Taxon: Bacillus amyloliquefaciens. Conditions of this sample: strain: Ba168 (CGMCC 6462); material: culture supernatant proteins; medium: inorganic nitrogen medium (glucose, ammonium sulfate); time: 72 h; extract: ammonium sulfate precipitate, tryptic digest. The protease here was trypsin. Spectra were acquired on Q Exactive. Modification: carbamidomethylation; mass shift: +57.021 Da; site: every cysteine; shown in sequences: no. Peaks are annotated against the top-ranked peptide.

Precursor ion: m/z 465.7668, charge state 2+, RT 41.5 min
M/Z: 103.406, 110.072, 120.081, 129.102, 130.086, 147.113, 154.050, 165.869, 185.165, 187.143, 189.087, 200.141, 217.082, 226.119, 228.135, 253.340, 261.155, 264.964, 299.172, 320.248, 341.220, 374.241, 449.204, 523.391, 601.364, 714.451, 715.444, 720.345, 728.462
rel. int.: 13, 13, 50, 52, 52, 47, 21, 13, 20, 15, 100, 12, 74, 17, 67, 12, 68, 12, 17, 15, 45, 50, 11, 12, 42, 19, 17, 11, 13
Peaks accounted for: 147.113 y1 +K, 261.155 y2 +N, 374.241 y3 +L, 601.364 y5 +NI, 714.451 y6 +I, 217.082 b2 +SE, 129.102 y1-H2O, 130.086 y1-NH3, 189.087 a2, 200.141 int. IN-CO, 228.135 int. IN, 341.220 int. INI
Plausible peptides:
1. SEINILNK	99%
Intensity explained: 69%; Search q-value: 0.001; Order taken from the database: S1-E2, N4-I5